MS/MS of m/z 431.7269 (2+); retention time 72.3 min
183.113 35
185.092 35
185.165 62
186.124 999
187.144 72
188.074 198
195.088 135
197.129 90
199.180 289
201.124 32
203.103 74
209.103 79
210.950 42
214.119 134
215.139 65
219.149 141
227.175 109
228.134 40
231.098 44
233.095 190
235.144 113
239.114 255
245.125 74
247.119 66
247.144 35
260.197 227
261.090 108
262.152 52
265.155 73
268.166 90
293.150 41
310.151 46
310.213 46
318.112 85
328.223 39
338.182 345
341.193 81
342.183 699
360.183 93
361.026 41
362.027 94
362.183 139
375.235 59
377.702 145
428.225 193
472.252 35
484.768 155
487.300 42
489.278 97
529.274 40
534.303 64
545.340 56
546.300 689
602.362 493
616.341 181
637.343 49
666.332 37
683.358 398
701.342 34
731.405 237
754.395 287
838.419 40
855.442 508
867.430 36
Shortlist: {"MEGLGISR": "90%"}
Modifications: none
Share of listed intensity explained: 14%
Source protein: NADH-quinone oxidoreductase subunit B (nuoB, Q8KEC2)
Location: 155-162
Taxon: Chlorobaculum tepidum
Order taken from the database: L4-G5, S7-R8
Fragment ions: 262.152 [y2 +SR]; 375.235 [y3 +I]; 545.340 [y5 +LG]; 602.362 [y6 +G]; 731.405 [y7 +E]; 261.090 [b2 +ME]; 318.112 [b3 +G]; 245.125 [y2-NH3]; 233.095 [a2]
Apparently also in the isolation window: NVIITAHGNSLR [z=3] - 214.119 [b2]; 489.278 [y4]; 546.300 [y5]; 683.358 [y6]; 754.395 [y7]; 855.442 [y8]

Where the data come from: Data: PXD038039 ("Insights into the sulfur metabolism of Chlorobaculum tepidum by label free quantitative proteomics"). Sample: Chlorobaculum tepidum TLS. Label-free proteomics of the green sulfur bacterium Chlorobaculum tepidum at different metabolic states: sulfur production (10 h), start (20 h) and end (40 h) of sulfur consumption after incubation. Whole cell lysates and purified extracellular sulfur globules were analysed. Recorded for this sample: material: whole cell lysate; time: 20 hours post incubation. Cleavage enzyme: trypsin. Peptides were fragmented with HCD.